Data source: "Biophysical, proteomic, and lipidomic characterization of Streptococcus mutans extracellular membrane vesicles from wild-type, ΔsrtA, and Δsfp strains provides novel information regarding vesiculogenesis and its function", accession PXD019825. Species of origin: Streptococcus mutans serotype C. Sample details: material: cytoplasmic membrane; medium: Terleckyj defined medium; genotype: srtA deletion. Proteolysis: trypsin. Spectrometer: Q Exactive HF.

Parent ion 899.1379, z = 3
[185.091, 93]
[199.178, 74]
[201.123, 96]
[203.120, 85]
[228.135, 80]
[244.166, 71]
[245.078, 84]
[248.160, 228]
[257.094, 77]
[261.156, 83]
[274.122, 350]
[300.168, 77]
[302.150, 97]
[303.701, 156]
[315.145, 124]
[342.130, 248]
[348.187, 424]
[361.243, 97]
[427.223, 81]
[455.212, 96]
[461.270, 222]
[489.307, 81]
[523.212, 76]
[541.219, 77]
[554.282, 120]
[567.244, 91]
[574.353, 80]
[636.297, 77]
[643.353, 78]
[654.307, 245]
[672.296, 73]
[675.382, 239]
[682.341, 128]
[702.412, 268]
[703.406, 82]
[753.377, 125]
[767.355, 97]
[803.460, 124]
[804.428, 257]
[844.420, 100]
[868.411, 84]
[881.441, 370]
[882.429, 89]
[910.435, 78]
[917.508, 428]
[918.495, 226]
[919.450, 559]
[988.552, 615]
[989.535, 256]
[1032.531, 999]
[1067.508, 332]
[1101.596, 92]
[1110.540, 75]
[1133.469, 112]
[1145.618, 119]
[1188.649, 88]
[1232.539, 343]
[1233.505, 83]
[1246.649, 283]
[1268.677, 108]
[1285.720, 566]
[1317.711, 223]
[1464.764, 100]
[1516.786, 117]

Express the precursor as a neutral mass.
Neutral mass: 2694.392 Da; formula: (m/z − 1.00728) × 3.

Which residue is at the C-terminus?
Lysine, symbol K.

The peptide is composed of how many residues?
Its length is 26 residues.

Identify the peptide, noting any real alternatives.
AGAPEN(+0.98)IVQWIETPSIANTGALISNK
Match confidence: 95%

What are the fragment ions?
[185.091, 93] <?>
[199.178, 74] <?>
[201.123, 96] <?>
[203.120, 85] <?>
[228.135, 80] <?>
[244.166, 71] <?>
[245.078, 84] <?>
[248.160, 228] <?>
[257.094, 77] <?>
[261.156, 83] <y2>
[274.122, 350] <?>
[300.168, 77] <?>
[302.150, 97] <?>
[303.701, 156] <?>
[315.145, 124] <?>
[342.130, 248] <internal PEN(+0.98)>
[348.187, 424] <y3>
[361.243, 97] <?>
[427.223, 81] <?>
[455.212, 96] <internal PEN(+0.98)I>
[461.270, 222] <y4>
[489.307, 81] <?>
[523.212, 76] <b6-18>
[541.219, 77] <b6>
[554.282, 120] <internal PEN(+0.98)IV>
[567.244, 91] <?>
[574.353, 80] <y5>
[636.297, 77] <b7-18>
[643.353, 78] <y13^2+>
[654.307, 245] <b7>
[672.296, 73] <?>
[675.382, 239] <?>
[682.341, 128] <internal PEN(+0.98)IVQ>
[702.412, 268] <y7>
[703.406, 82] <?>
[753.377, 125] <b8>
[767.355, 97] <?>
[803.460, 124] <y8>
[804.428, 257] <?>
[844.420, 100] <?>
[868.411, 84] <?>
[881.441, 370] <b9>
[882.429, 89] <?>
[910.435, 78] <?>
[917.508, 428] <y9>
[918.495, 226] <?>
[919.450, 559] <?>
[988.552, 615] <y10>
[989.535, 256] <?>
[1032.531, 999] <?>
[1067.508, 332] <b10>
[1101.596, 92] <?>
[1110.540, 75] <?>
[1133.469, 112] <?>
[1145.618, 119] <?>
[1188.649, 88] <y12>
[1232.539, 343] <?>
[1233.505, 83] <?>
[1246.649, 283] <?>
[1268.677, 108] <y13-17>
[1285.720, 566] <y13>
[1317.711, 223] <?>
[1464.764, 100] <?>
[1516.786, 117] <?>